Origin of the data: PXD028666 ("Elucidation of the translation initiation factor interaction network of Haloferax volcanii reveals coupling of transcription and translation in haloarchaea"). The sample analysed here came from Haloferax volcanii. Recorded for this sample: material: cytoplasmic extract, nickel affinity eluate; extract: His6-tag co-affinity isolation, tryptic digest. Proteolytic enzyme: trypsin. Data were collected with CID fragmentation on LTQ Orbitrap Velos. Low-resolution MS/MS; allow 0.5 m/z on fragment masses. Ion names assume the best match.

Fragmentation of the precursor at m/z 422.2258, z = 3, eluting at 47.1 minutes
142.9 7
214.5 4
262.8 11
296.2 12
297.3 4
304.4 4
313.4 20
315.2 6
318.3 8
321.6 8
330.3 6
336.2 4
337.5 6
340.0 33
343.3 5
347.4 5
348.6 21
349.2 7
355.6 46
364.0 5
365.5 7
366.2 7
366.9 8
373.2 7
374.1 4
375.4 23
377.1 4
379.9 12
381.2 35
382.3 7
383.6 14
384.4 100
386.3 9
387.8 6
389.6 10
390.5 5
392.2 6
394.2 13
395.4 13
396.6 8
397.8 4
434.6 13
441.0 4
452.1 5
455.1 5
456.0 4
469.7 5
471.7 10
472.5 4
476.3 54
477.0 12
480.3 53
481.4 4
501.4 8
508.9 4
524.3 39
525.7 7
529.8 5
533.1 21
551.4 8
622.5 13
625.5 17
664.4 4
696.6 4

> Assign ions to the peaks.
- 524.3: y4
- 262.8: y4 2+
- 625.5: y5
- 313.4: y5 2+
- 348.6: y6 2+
- 384.4: y7 2+
- 476.3: y9 2+
- 533.1: y10 2+
- 355.6: y10 3+
- 375.4: y7-H2O 2+
- 296.2: b3-H2O
- 480.3: b5-H2O
- 551.4: b6-H2O
- 481.4: b5-H2O 13C

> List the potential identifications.
EALLAAATPHDR
Confidence: firm
Competing matches: none in contention

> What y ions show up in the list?
y4, y5, y6, y7, y9 and y10.